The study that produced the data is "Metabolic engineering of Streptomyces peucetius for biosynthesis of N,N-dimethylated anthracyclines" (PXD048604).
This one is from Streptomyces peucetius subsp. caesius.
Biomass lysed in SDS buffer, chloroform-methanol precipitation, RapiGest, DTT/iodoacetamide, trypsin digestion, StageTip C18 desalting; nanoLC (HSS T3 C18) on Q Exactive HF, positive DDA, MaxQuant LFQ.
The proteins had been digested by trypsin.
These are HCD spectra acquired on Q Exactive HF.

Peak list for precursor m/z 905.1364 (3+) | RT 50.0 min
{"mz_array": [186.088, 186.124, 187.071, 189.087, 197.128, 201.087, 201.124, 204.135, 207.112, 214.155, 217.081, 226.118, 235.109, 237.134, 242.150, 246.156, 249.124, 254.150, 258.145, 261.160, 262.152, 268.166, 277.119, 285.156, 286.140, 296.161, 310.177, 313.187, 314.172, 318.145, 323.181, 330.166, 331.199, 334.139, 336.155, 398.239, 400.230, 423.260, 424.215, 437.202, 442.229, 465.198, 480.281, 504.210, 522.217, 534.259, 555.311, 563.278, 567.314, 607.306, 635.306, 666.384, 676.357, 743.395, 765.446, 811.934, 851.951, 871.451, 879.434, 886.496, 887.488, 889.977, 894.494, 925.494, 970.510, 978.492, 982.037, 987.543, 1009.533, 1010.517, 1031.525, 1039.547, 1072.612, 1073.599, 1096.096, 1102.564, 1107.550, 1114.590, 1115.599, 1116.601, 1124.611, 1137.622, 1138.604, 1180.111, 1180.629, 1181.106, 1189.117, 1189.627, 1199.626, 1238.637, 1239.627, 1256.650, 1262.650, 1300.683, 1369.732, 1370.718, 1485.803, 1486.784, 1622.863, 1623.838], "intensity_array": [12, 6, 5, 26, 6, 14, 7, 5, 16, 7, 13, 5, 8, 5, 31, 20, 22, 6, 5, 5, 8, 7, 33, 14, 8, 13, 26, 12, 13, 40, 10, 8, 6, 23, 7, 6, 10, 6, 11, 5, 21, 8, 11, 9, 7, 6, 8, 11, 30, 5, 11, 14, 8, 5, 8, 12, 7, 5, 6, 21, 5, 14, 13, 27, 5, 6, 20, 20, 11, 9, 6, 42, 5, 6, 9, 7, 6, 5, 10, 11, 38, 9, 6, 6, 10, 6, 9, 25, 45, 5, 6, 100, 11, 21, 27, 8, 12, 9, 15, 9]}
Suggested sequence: TSFEGIDIAGVHK[Carboxymethyl]YKDEVVSGLYK
ID confidence: 0.75
Competing matches: -
Observed mass: 2712.387 Da
Fragment matches: b2 at 189.087, internal IAG at 242.150, internal SGL at 258.145, internal GID at 286.140, y2 at 310.177, b3-H2O at 318.145, internal FEG at 334.139, b3 at 336.155, y3 at 423.260, a4 at 437.202, b4 at 465.198, y4 at 480.281, b5-H2O at 504.210, b5 at 522.217, y5 at 567.314, a6 at 607.306, b6 at 635.306, y6 at 666.384, y7 at 765.446, y23(3+) at 871.451, y8 at 894.494, y9 at 1009.533, y18-NH3(2+) at 1031.525, y10 at 1137.622, y21-H2O(2+) at 1180.629, y21-NH3(2+) at 1181.106, y21(2+) at 1189.627, y11 at 1300.683, y12 at 1486.784, y13 at 1623.838